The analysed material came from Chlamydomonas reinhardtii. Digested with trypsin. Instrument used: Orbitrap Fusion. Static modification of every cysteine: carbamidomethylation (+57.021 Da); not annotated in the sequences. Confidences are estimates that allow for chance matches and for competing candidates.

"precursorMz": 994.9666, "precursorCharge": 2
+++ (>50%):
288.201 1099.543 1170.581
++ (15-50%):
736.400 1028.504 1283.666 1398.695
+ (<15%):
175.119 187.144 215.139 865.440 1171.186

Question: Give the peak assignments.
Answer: 1170.581 is y10; 1099.543 is y9; 288.201 is y2; 1028.504 is y8; 736.400 is y6; 1398.695 is y12; 1283.666 is y11; 865.440 is y7; 175.119 is y1

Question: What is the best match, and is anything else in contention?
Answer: {"LGESGM[Oxidation]DLAAYEGYLDLR": "confident, 99%"}

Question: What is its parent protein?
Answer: asparagine--tRNA ligase (CHLRE_03g193800v5, A0A2K3DYJ4), residues 441 to 458.